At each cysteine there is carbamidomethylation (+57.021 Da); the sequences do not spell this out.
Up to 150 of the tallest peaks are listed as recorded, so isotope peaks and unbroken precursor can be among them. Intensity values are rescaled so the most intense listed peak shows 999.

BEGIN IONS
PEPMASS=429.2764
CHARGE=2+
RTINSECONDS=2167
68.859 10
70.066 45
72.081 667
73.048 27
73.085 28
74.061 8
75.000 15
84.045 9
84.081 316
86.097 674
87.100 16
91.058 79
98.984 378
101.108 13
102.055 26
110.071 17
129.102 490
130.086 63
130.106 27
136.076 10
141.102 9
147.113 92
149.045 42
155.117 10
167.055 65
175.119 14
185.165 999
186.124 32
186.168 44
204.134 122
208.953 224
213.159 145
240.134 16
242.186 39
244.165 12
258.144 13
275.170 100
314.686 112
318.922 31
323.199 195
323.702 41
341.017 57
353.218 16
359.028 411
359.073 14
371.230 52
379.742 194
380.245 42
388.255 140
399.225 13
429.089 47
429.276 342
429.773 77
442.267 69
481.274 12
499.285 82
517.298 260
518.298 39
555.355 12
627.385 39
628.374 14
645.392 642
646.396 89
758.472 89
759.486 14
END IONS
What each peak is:
147.11: y(1)+
204.13: y(2)+
275.17: y(3)+
388.26: y(4)+
517.30: y(5)+
645.39: y(6)+
323.20: y(6)++
758.47: y(7)+
379.74: y(7)++
213.16: b(2)+
129.10: y(1)-H2O+
130.09: y(1)-NH3+
186.12: y(2)-H2O+
258.14: y(3)-NH3+
371.23: y(4)-NH3+
499.29: y(5)-H2O+
627.39: y(6)-H2O+
314.69: y(6)-NH3++
185.17: a(2)+
429.28: parent++
242.19: int. IK
442.27: int. KELA
72.08: imm. V
84.05: imm. E-H2O
84.08: imm. K-NH3
86.10: imm. L/I
101.11: imm. K
102.06: imm. E
73.09: imm. V isotope
87.10: imm. L/I isotope
130.11: y(1)-H2O+ isotope
186.17: a(2)+ isotope
323.70: y(6)++ isotope
380.25: y(7)++ isotope
518.30: y(5)+ isotope
646.40: y(6)+ isotope
Possible sequences:
#1 VIKELAGK	0.99
Modifications: none | Calculated monoisotopic mass: 856.5382 Da | Mass error: +0.1 ppm | Backbone bonds with an ion: 7 of 7

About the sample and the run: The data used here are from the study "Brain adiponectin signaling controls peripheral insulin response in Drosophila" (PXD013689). The sample analysed here came from Drosophila melanogaster. Sample conditions: material: whole larvae lysate; extract: anti-Myc immunoprecipitation. Enzyme used for proteolysis: trypsin. The measurements were made on Q Exactive.